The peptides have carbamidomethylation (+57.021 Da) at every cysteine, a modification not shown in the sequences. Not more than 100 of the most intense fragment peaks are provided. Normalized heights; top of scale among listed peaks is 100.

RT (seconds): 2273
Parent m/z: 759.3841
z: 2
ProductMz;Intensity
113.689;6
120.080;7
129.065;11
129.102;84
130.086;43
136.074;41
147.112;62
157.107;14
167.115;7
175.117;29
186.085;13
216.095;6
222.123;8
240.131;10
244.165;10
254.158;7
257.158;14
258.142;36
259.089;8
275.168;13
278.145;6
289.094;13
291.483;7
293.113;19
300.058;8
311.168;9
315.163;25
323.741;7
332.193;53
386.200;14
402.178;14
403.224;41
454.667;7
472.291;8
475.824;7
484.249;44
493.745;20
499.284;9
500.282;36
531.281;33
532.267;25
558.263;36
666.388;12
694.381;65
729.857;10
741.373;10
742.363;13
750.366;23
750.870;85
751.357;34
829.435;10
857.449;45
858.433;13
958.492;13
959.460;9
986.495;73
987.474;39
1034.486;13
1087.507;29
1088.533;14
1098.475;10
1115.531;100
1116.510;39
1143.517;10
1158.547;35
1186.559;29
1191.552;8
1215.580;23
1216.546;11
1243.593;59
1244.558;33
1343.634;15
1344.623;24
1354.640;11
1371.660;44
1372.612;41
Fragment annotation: 147.112 is y1 +K, 275.168 is y2 +Q, 332.193 is y3 +G, 403.224 is y4 +A, 532.267 is y5 +E, 254.158 is b2 +RP, 484.249 is b4 +TE, 694.381 is b6 +PL, 857.449 is b7 +Y, 986.495 is b8 +E, 493.745 is b8++, 1115.531 is b9 +E, 558.263 is b9++, 1186.559 is b10 +A, 1243.593 is b11 +G, 1371.660 is b12 +Q, 129.102 is y1-H2O, 130.086 is y1-NH3, 257.158 is y2-H2O, 258.142 is y2-NH3, 315.163 is y3-NH3, 386.200 is y4-NH3, 1343.634 is y12-H2O, 1344.623 is y12-NH3, 1354.640 is b12-NH3, 666.388 is a6, 958.492 is a8, 750.366 is precursor-H2O++, 750.870 is precursor-NH3++, 129.065 is internal-AG, 186.085 is internal-GQ, 259.089 is internal-EE, 293.113 is internal-YE, 136.074 is imm(Y)
Ranking: {"RPTEPLYEEAGQK": "99%"}
Molecular formula: C66H104N18O23
Theoretical neutral mass: 1516.7522 Da
Matched intensity: 64%
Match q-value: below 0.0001
Source protein: IRS-type PTB domain-containing protein (MEDL_20994, A0A8S3RFC9)
Measured neutral mass: 1516.754 Da
Order taken from the database: R1-P2, T3-E4, P5-L6

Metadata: Source organism: Mytilus edulis. Peptides were generated by digestion with trypsin. Recorded on Q Exactive.